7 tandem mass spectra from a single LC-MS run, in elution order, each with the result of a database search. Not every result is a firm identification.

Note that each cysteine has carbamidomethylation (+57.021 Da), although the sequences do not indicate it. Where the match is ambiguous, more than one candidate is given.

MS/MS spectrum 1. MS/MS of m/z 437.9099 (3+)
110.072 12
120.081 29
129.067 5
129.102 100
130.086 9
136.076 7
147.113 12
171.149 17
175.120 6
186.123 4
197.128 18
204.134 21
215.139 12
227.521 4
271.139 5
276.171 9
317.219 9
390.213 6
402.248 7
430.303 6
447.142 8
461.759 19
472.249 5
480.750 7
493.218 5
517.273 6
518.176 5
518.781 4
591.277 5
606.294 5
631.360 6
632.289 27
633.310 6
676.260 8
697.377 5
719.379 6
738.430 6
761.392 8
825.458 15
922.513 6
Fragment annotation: 147.113 -> y1 | 204.134 -> y2 | 317.219 -> y3 | 430.303 -> y4 | 738.430 -> y7 | 825.458 -> y8 | 922.513 -> y9 | 461.759 -> y9 2+ | 518.781 -> y10 2+ | 276.171 -> b2 | 390.213 -> b3 | 129.102 -> y1-H2O | 130.086 -> y1-NH3 | 186.123 -> y2-H2O | 493.218 -> internal PSNGH | 110.072 -> imm H | 120.081 -> imm F
Call: FKNPSNGHIIGK - near certain
Molecular formula: C59H94N18O16 | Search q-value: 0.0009

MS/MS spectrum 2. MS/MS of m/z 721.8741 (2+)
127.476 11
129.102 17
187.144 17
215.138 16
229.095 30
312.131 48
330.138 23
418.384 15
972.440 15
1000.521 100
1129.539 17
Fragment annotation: 1000.521 -> y8 | 229.095 -> b2 | 330.138 -> b3 | 129.102 -> y1-H2O | 312.131 -> b3-H2O | 187.144 -> internal TI-CO | 215.138 -> internal TI
Call: NNTIPANWKEQK - very likely
Molecular formula: C63H99N19O20 | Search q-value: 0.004

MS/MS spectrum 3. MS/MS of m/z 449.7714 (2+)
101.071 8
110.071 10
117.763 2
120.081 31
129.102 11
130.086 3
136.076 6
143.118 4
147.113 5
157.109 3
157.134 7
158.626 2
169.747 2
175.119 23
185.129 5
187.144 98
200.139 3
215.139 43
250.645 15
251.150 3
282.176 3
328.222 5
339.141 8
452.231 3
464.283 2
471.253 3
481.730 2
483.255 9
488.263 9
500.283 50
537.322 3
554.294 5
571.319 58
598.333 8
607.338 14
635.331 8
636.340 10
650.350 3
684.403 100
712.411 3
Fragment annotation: 175.119 -> y1 | 500.283 -> y4 | 250.645 -> y4 2+ | 571.319 -> y5 | 684.403 -> y6 | 215.139 -> b2 | 328.222 -> b3 | 157.109 -> y1-H2O | 483.255 -> y4-NH3 | 554.294 -> y5-NH3 | 187.144 -> a2 | 157.134 -> internal IA-CO | 185.129 -> internal IA
Call: TLIAPLDR - near certain
Molecular formula: C40H71N11O12 | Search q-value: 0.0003

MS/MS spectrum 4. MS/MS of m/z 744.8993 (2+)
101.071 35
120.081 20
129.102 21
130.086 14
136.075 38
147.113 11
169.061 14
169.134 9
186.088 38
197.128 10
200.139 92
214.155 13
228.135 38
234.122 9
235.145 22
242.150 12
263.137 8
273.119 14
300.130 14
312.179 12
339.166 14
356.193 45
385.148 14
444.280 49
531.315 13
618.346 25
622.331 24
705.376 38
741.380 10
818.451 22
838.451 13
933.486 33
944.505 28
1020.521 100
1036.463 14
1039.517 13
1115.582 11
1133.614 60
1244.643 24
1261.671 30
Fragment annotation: 147.113 -> y1 | 444.280 -> y4 | 531.315 -> y5 | 618.346 -> y6 | 705.376 -> y7 | 818.451 -> y8 | 933.486 -> y9 | 1020.521 -> y10 | 1133.614 -> y11 | 1261.671 -> y12 | 228.135 -> b2 | 356.193 -> b3 | 129.102 -> y1-H2O | 130.086 -> y1-NH3 | 1115.582 -> y11-H2O | 1244.643 -> y12-NH3 | 622.331 -> y12-H2O 2+ | 339.166 -> b3-NH3 | 200.139 -> a2 | 214.155 -> internal IQ-CO | 242.150 -> internal IQ | 101.071 -> imm Q
Call: NIQLSDLSSSPLSK - near certain
Molecular formula: C63H109N17O24 | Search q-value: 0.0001

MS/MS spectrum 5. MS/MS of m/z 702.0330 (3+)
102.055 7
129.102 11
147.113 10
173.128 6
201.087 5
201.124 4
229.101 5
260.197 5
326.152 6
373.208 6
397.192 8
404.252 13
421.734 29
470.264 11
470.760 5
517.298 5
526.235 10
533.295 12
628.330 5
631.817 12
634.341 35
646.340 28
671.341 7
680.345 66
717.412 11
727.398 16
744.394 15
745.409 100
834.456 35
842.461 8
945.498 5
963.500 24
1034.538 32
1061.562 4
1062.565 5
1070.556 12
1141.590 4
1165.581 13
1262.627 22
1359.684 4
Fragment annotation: 147.113 -> y1 | 745.409 -> y6 | 373.208 -> y6 2+ | 1359.684 -> b12 | 680.345 -> b12 2+ | 744.394 -> b13 2+ | 129.102 -> y1-H2O | 727.398 -> y6-H2O | 1141.590 -> y10-NH3 | 671.341 -> b12-H2O 2+ | 102.055 -> imm E
Call: VYIM[+15.9949]KHASINDAKQENVK - long shot or HSGKVYPITLSTDATSADLK - long shot

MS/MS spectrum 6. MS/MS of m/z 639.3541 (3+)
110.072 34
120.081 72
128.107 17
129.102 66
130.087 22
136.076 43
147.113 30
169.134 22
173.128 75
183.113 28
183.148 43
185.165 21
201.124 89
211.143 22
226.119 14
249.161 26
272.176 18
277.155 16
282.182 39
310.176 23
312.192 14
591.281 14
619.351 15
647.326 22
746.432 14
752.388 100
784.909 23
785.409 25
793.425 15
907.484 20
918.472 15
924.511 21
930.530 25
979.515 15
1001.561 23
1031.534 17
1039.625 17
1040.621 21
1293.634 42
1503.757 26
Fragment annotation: 147.113 -> y1 | 310.176 -> y2 | 1293.634 -> y10 | 647.326 -> y10 2+ | 1503.757 -> y12 | 752.388 -> y12 2+ | 201.124 -> b2 | 129.102 -> y1-H2O | 130.087 -> y1-NH3 | 183.113 -> b2-H2O | 282.182 -> b3-H2O | 173.128 -> a2 | 183.148 -> internal IP-CO | 211.143 -> internal IP | 249.161 -> internal IY-CO | 277.155 -> internal IY | 312.192 -> internal PIT | 120.081 -> imm F | 136.076 -> imm Y
Call: VTVIPITDKESFIYYK - very likely
Molecular formula: C92H142N18O26 | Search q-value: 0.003

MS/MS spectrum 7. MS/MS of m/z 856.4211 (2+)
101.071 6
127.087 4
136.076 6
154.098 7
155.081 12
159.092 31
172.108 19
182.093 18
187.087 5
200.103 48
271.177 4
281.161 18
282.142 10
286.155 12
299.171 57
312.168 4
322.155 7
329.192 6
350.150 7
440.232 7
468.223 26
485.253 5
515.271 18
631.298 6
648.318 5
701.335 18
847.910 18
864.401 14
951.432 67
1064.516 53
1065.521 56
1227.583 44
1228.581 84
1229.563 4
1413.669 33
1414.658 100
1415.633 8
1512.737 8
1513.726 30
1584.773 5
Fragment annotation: 329.192 -> y3 | 515.271 -> y4 | 701.335 -> y6 | 864.401 -> y7 | 951.432 -> y8 | 1064.516 -> y9 | 1227.583 -> y10 | 1413.669 -> y11 | 1512.737 -> y12 | 200.103 -> b2 | 299.171 -> b3 | 485.253 -> b4 | 648.318 -> b5 | 312.168 -> y3-NH3 | 182.093 -> b2-H2O | 281.161 -> b3-H2O | 282.142 -> b3-NH3 | 468.223 -> b4-NH3 | 631.298 -> b5-NH3 | 101.071 -> a1 | 172.108 -> a2 | 271.177 -> a3 | 847.910 -> precursor-NH3 2+ | 127.087 -> internal GP-CO | 155.081 -> internal GP | 286.155 -> internal VW | 322.155 -> internal WY-CO | 350.150 -> internal WY | 136.076 -> imm Y | 159.092 -> imm W | 1065.521 -> y9 isotope
Call: QAVWYISYGEWGPR - very likely
Molecular formula: C82H110N20O21 | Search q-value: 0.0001

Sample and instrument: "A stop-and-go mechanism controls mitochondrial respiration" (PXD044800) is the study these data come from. The sample was obtained from Saccharomyces cerevisiae. The proteins underwent trypsin digestion. These spectra were measured on Orbitrap Exploris 480.